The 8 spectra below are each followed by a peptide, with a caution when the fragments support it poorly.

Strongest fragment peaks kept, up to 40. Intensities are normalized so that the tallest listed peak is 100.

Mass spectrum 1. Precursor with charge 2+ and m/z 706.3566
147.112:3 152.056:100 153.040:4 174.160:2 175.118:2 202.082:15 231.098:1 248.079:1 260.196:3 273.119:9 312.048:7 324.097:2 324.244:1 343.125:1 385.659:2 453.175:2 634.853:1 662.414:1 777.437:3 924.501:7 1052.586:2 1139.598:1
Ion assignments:
- y1, 147.112
- y2, 260.196
- y6, 662.414
- y7, 777.437
- y8, 924.501
- y10, 1139.598
- b2, 202.082
- b3, 273.119
- b4-17, 343.125
Suggested sequence: SNASQFDTSTILK - very high, 99%
From protein: CUE domain-containing protein (CELE_Y71F9AL.9, Q9N4I3)
Location: 153-165
Species: Caenorhabditis elegans
Measured neutral mass: 1410.699 Da
Cleavage: one end was not made by the enzyme

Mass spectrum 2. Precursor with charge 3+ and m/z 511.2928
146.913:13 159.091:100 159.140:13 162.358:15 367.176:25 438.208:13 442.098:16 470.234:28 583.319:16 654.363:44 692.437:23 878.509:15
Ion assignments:
- y6, 692.437
- y7, 878.509
- b4, 470.234
- b5, 583.319
- b6, 654.363
- immonium W, 159.091
Suggested sequence: RDPTIAWSVLFVK - high, 90%
From protein: WD_REPEATS_REGION domain-containing protein (CELE_K05C4.5, Q9XUU8)
Location: 191-203
Species: Caenorhabditis elegans
Measured neutral mass: 1530.857 Da

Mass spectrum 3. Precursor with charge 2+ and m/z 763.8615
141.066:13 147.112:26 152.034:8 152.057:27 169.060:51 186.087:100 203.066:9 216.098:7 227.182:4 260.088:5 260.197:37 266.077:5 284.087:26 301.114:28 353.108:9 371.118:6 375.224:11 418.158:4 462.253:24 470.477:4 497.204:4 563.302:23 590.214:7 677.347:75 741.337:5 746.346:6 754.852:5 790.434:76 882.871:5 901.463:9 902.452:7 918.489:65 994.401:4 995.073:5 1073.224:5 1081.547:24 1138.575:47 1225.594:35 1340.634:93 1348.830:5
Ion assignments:
- y1, 147.112
- y10, 1225.594
- y11, 1340.634
- b2, 186.087
- b3, 301.114
- b2-17, 169.060
- b3-17, 284.087
- precursor-17(2+), 754.852
- NT internal, 216.098
Suggested sequence: NADNTYHPSHNKK isolated at M+1 - very low, 35%
Measured neutral mass: 1525.708 Da (M+1 peak)

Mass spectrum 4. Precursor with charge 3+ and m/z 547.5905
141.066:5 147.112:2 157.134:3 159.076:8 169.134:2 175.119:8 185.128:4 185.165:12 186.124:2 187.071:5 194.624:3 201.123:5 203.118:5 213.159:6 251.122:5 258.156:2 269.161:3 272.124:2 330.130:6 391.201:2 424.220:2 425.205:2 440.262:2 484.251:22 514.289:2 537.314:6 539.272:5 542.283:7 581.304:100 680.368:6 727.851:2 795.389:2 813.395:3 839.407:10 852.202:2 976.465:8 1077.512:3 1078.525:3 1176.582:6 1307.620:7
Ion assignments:
- y1, 175.119
- y6, 839.407
- y7, 976.465
- y8, 1077.512
- y9, 1176.582
- y10, 1307.620
- y11(2+), 727.851
- b2, 187.071
- a2, 159.076
- y8 M+1, 1078.525
Suggested sequence: GEFMVTHC[+57.0215]EIVYR - very high, 99%
From protein: Acetyl-CoA carboxylase (pod-2, H2L0M0)
Location: 758-770
Species: Caenorhabditis elegans
Measured neutral mass: 1639.750 Da
Cleavage: one end was not made by the enzyme

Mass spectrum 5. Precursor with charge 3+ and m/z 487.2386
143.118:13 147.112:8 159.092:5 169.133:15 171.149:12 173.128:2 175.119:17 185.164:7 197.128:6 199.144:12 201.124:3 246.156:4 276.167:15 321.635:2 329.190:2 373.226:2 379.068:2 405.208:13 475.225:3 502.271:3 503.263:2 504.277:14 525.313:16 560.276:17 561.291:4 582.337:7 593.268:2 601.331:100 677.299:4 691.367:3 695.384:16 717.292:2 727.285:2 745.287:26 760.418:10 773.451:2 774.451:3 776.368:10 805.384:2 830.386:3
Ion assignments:
- y1, 175.119
- y2, 276.167
- y3, 405.208
- y4, 504.277
- y5, 601.331
- b8, 745.287
- b8-18, 727.285
- a8, 717.292
- PV-28 internal, 169.133
- PV internal, 197.128
Suggested sequence: GHDGYTGGLPVETR isolated at M+1 - high, 90%
From protein: Rap-GAP domain-containing protein (hgap-1, V6CLC2)
Location: 1138-1151
Species: Caenorhabditis elegans
Measured neutral mass: 1458.694 Da (M+1 peak)

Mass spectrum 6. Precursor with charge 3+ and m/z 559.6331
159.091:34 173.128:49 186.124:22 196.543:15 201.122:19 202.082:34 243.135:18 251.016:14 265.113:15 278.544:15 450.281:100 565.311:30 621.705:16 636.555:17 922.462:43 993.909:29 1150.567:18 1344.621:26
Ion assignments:
- y3, 450.281
- y4, 565.311
- y7, 922.462
- y9, 1150.567
- b2, 201.122
- a2, 173.128
- SN internal, 202.082
- IE internal, 243.135
Suggested sequence: LSNVIEVIEDN[+0.9840]FRK - high, 90%
From protein: Probable dimethyladenosine transferase (E02H1.1, Q09522)
Location: 238-251
Species: Caenorhabditis elegans
Measured neutral mass: 1675.877 Da

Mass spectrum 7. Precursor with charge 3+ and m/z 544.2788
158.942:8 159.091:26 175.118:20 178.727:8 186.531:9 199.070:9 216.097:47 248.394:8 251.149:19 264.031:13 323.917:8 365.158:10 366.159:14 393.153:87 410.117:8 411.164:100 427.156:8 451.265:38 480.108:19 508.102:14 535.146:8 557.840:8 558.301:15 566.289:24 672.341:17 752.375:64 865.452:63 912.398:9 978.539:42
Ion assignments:
- y1, 175.118
- y3, 451.265
- y4, 566.289
- y5, 752.375
- y6, 865.452
- y7, 978.539
- y8(2+), 558.301
- y10(2+), 672.341
- b2, 216.097
- b2-17, 199.070
- HL internal, 251.149
- PMH internal, 366.159
- immonium W, 159.091
Suggested sequence: TNAPMHLLWDIYR isolated at M+1 - very high, 99%
From protein: tRNA (guanine(26)-N(2))-dimethyltransferase (trm-1, Q23270)
Location: 430-442
Species: Caenorhabditis elegans
Measured neutral mass: 1629.815 Da (M+1 peak)

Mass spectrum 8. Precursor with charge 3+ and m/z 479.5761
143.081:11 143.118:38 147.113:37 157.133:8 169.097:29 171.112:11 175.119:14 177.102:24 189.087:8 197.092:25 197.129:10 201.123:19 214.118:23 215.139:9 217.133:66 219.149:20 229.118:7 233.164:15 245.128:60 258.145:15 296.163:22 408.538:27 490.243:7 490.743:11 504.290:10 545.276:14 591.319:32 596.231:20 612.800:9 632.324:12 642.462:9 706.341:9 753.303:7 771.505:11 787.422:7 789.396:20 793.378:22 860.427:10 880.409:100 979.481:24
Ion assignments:
- y1, 175.119
- y4, 504.290
- y5, 591.319
- y5(2+), 296.163
- y6, 706.341
- y7, 793.378
- y8, 880.409
- y9, 979.481
- y9(2+), 490.243
- y11(3+), 408.538
- b2, 214.118
- b2-17, 197.092
- PF-28 internal, 217.133
- PF internal, 245.128
Suggested sequence: VNPFVSSDSGK[+57.0215]SR - moderate, 70%
Measured neutral mass: 1435.706 Da

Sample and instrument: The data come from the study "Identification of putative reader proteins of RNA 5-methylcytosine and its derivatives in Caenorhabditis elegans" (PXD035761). Species sampled: Caenorhabditis elegans. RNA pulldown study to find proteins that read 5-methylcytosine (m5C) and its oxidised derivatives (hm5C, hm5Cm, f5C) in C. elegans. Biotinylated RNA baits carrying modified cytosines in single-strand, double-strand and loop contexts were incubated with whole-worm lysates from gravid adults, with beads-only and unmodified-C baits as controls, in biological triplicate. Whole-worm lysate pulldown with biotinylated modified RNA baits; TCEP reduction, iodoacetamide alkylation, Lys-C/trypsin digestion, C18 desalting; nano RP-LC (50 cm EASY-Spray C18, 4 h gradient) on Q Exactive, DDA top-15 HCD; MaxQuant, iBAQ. Peptides were generated by digestion with trypsin. Run on Q Exactive. The software merged each recognised isotope cluster into one peak at charge 1.